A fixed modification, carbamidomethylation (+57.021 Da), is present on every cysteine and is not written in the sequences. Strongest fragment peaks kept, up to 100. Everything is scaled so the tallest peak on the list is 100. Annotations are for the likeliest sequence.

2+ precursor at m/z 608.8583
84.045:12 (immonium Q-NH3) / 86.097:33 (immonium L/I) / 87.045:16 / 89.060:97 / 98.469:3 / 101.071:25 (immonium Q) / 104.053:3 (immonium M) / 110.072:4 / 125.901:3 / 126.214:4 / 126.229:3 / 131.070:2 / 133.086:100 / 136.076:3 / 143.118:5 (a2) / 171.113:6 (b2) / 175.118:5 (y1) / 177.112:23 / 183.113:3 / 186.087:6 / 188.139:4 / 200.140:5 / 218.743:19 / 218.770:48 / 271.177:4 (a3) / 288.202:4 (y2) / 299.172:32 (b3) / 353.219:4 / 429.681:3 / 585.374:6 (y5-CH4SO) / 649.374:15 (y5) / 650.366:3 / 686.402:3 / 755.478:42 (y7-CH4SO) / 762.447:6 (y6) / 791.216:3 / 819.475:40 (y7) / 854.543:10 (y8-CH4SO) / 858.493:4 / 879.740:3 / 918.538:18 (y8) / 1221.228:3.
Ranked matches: {"LGQVGIM[+15.9949]TIIR": "99%"}
Modifications: oxidation on M7; Chemical formula: C53H97N15O15S; Theoretical neutral mass: 1215.7009 Da; Precursor error: +0.9 ppm; Intensity explained: 42%; Cleavages seen: 7 of 10; Source protein: Fat-body protein 1 (Fbp1, Q04691); Organism: Drosophila melanogaster; Stretches of unproven order: L1-G2, M7-I9

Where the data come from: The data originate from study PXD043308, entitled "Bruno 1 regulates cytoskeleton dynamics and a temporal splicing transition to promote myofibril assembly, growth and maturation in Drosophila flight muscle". The biological material was derived from Drosophila melanogaster. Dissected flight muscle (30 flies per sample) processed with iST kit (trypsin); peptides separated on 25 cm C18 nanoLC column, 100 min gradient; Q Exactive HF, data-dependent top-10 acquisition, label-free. Digestion: trypsin. The instrument was Q Exactive HF, and the fragmentation method was HCD.